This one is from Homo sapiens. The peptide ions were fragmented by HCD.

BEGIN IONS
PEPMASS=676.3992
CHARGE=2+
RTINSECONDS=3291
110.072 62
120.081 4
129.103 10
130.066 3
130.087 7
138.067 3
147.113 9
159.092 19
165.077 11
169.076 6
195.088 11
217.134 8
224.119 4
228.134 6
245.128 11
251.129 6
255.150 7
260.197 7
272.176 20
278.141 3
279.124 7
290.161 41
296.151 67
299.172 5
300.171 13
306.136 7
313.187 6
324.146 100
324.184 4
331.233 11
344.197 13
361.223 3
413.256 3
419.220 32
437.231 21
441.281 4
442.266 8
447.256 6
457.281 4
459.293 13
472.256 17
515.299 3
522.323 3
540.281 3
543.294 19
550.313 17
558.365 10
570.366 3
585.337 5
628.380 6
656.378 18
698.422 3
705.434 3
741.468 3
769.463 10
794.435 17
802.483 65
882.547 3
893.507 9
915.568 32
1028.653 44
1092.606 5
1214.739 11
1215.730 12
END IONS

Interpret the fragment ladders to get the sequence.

The uncharged mass of the precursor at m/z 676.3992 (2+) is 1350.784 Da.

y ladder (C-terminus first), start = water + proton (19.018):
y1 147.113: +128.095 = K
y2 260.197: +113.084 = L/I
y3 331.233: +71.036 = A
y4 459.293: +128.060 = Q
y5 558.365: +99.072 = V
y6 705.434: +147.069 = F
y7 802.483: +97.049 = P
y8 915.568: +113.085 = L/I
y9 1028.653: +113.085 = L/I
y10 1214.739: +186.086 = W
Remaining mass between the last y ion and MH+: 137.05 = H

b series, read from the N-terminus, beginning at a proton (1.007):
b2 324.146: +323.139 = a gap consistent with H + W
b3 437.231: +113.085 = L/I
b4 550.313: +113.082 = L/I
b6 794.435: +244.122 = a gap consistent with F + P, or L/I + M
b7 893.507: +99.072 = V
b9 1092.606: +199.099 = a gap consistent with A + Q
Subtracting water and the last b ion from MH+: 241.17 = a gap consistent with K + L/I

The peptide matched here is HWILPFVQALK; its mass is calculated as 1350.781 Da. The ladders do not distinguish L from I.

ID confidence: high
Fragment assignments:
y1 +K 147.113
y2 +L 260.197
y3 +A 331.233
y4 +Q 459.293
y5 +V 558.365
y6 +F 705.434
y7 +P 802.483
y8 +L 915.568
y9 +I 1028.653
y10 +W 1214.739
b2 +HW 324.146
b3 +I 437.231
b4 +L 550.313
b5^2 +P 324.184
b6 +F 794.435
b7 +V 893.507
b7^2 447.256
b9 +QA 1092.606
y1-H2O 129.103
y1-NH3 130.087
y4-H2O 441.281
y4-NH3 442.266
b2-H2O 306.136
b3-H2O 419.220
a2 296.151
a4 522.323
internal PF-CO 217.134
internal VQ 228.134
internal PF 245.128
internal WI-CO 272.176
internal VQA 299.172
internal WI 300.171
internal QAL 313.187
internal PFV 344.197
internal WIL 413.256
internal LPFV 457.281
internal PFVQ 472.256
internal PFVQA 543.294
internal PFVQAL 656.378
immonium H 110.072
immonium F 120.081
immonium W 159.092